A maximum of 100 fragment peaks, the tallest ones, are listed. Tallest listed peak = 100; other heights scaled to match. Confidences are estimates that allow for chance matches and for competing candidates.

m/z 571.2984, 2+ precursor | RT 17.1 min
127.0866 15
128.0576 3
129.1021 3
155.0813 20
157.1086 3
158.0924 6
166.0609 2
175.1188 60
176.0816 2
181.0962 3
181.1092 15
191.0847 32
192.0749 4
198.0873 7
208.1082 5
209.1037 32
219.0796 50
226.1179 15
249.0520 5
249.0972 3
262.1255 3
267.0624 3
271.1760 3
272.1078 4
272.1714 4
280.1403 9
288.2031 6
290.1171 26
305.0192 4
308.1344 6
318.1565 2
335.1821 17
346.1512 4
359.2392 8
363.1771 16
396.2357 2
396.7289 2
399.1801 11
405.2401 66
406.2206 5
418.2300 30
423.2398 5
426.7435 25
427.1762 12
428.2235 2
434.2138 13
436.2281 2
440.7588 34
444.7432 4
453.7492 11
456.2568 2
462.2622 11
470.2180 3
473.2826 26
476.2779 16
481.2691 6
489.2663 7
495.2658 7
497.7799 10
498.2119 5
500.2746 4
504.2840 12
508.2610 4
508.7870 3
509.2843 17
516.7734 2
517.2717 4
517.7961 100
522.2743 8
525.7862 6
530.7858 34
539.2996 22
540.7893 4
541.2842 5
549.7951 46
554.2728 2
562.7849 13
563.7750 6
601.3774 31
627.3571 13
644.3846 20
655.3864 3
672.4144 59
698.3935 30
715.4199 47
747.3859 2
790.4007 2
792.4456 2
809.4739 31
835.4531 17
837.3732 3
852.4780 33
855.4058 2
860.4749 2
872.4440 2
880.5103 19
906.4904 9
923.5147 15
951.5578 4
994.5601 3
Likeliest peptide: M(ox)AAHAK(carb)NAIR
Estimated confidence: probable, 90%
Mods: oxidation on M1 and carbamylation on K6
Backbone bonds with an ion: 9 of 9
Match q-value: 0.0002
Protein match: cystathionine gamma-lyase (PTSG_08968, F2ULU1)
Residues: 257-266
Protein's organism: Salpingoeca rosetta
Stretches of unproven order: none
Fragment annotation:
155.0813  b2-CH4SO
157.1086  y1-H2O
158.0924  y1-NH3
175.1188  y1
191.0847  a2
219.0796  b2
226.1179  b3-CH4SO
271.1760  y2-NH3
272.1078  b3-H2O
280.1403  AAH internal
288.2031  y2
290.1171  b3
359.2392  y3
363.1771  b4-CH4SO
399.1801  a4
418.2300  y7-NH3²⁺
426.7435  y7²⁺
427.1762  b4
428.2235  AK(carb)NA internal
434.2138  b5-CH4SO
453.7492  y8-NH3²⁺
456.2568  y4-NH3
462.2622  y8²⁺
470.2180  a5
473.2826  y4
489.2663  y9-NH3²⁺
497.7799  y9²⁺
498.2119  b5
539.2996  precursor-CH4SO²⁺
562.7849  precursor-NH3²⁺
627.3571  y5-NH3
644.3846  y5
698.3935  y6-NH3
715.4199  y6
835.4531  y7-NH3
837.3732  b8-NH3
852.4780  y7
906.4904  y8-NH3
923.5147  y8
994.5601  y9

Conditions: Proteins were proteolysed with trypsin.